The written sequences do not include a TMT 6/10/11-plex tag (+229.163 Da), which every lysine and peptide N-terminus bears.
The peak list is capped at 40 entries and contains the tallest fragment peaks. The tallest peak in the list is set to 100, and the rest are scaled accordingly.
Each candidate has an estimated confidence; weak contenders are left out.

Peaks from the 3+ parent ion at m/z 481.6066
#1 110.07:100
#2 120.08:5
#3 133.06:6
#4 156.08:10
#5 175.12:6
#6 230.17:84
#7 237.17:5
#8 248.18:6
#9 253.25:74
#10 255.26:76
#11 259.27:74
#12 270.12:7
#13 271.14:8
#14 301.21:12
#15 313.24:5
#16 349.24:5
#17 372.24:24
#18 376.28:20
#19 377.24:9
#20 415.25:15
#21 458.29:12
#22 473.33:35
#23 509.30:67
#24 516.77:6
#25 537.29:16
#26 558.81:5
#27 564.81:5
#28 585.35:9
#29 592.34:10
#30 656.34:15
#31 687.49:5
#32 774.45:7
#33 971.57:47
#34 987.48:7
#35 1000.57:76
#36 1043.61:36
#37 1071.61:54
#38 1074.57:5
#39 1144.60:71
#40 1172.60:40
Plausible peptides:
  ANAVLQAHFSR (confidence 0.90)
Elemental formula: C61[13C]4H104N19[15N]O17
Cleavages seen: 4 of 10
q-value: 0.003
Source protein: RNA helicase (KIW84_024344, A0A9D4YFG1)
Protein's organism: Pisum sativum
Precursor neutral mass: 1441.798 Da
Order not fixed by the main ion series: A3-V4, L5-S10
Matched peaks: 110.07: H immonium | 230.17: whole tag | 415.25: b2 | 301.21: b1 | 458.29: a3 | 585.35: b4 | 175.12: y1 | 120.08: F immonium

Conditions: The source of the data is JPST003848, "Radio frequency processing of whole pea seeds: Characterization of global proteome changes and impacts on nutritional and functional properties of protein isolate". This one is from Lathyrus oleraceus subsp. oleraceus. Sample details: material: seed protein isolate. The digest was prepared with trypsin. Source instrument: Q Exactive.